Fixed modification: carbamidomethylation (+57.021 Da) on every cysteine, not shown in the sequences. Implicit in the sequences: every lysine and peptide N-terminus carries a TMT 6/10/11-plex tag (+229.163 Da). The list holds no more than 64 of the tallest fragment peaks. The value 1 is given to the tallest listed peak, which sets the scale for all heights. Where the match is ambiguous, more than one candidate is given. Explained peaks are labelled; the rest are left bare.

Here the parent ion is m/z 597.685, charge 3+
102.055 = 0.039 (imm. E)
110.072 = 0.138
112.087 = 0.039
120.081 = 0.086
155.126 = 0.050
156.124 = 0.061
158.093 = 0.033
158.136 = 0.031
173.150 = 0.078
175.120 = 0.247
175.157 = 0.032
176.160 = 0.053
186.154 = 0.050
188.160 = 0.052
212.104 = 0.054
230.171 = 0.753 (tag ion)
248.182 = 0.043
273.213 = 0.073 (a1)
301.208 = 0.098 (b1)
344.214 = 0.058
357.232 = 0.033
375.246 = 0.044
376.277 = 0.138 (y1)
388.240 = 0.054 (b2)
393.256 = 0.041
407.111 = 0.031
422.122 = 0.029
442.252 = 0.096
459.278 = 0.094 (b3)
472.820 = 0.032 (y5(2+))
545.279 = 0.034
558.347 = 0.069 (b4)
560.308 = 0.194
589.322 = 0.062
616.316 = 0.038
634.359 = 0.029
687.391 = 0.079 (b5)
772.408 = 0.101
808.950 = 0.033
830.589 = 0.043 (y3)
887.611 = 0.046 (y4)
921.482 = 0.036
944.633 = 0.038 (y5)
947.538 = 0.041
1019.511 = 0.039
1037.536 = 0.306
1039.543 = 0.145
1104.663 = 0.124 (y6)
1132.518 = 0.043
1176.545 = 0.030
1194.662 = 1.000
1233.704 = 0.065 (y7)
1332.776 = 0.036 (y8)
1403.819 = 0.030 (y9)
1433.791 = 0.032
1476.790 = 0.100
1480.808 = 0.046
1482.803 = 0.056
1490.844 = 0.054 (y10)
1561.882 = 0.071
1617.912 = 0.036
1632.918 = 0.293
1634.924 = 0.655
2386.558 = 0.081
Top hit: ASAVECGGPKK
P(correct): 99%
PTMs: only the fixed ones | Formula: C69[13C]12H138N17[15N]3O22S | Calculated mass: 1790.0329 Da | Intensity explained: 28% | Bonds covered: 9 of 10 | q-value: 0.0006 | From protein: Rab-3A-interacting protein (RAB3IP, Q96QF0) | Organism: Homo sapiens | Neutral mass: 1790.033 Da

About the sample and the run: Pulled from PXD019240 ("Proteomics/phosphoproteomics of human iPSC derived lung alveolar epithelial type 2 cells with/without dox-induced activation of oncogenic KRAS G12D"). The sample was taken from Homo sapiens. The protein sample was treated with trypsin for digestion. The spectra were recorded on Q Exactive HF-X. Processing: isotope clusters collapsed and converted to charge 1; other peaks left as measured.